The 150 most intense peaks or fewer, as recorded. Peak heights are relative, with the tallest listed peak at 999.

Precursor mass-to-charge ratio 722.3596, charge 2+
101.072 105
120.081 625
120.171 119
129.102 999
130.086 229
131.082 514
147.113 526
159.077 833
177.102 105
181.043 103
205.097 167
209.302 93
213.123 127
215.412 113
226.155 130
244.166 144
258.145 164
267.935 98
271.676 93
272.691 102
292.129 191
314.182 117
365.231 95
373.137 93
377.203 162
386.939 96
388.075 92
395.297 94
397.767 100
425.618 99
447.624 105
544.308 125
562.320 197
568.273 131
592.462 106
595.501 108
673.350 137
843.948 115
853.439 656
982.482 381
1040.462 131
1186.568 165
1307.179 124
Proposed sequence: SAVGFEYQGKTEK - 99%
Elemental formula: C64H98N16O22; Backbone bonds with an ion: 7 of 12; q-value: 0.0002; Source protein: Src substrate cortactin (Cttn, Q60598); Precursor neutral mass: 1442.705 Da
Marked peaks:
  101.07 imm(Q)
  120.08 imm(F)
  129.10 y1-H2O
  130.09 y1-NH3
  131.08 a2
  147.11 y1
  159.08 b2
  177.10 internal GF-CO
  205.10 internal GF
  258.15 b3
  292.13 internal YQ
  314.18 internal QGK
  377.20 y3
  544.31 y5-H2O
  562.32 y5
  673.35 y6-NH3
  853.44 y7
  982.48 y8
  1186.57 y10

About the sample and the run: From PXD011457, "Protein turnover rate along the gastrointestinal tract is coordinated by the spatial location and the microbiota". Sample organism: Mus musculus. Sample details: fraction: SAX fraction pH 11. The proteins had been digested by trypsin. MS2 fragmentation method: HCD.